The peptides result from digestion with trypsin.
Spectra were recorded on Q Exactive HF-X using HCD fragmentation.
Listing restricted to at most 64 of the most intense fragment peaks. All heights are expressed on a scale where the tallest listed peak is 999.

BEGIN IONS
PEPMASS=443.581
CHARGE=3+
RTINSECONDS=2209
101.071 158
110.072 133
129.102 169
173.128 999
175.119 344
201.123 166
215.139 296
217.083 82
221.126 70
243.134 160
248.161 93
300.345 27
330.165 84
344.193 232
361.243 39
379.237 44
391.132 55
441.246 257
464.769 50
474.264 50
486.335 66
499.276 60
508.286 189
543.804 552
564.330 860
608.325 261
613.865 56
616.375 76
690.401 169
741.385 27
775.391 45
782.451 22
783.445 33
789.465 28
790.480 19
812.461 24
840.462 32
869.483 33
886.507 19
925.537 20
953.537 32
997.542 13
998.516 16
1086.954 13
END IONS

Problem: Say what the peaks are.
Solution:
175.12 → y1
464.77 → y8++
508.29 → y9++
543.80 → y10++
608.33 → y11++
243.13 → b2
998.52 → b10
783.45 → y7-NH3
499.28 → y9-H2O++
215.14 → a2
101.07 → imm Q

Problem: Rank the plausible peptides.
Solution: LEASQLEGVARR [99%]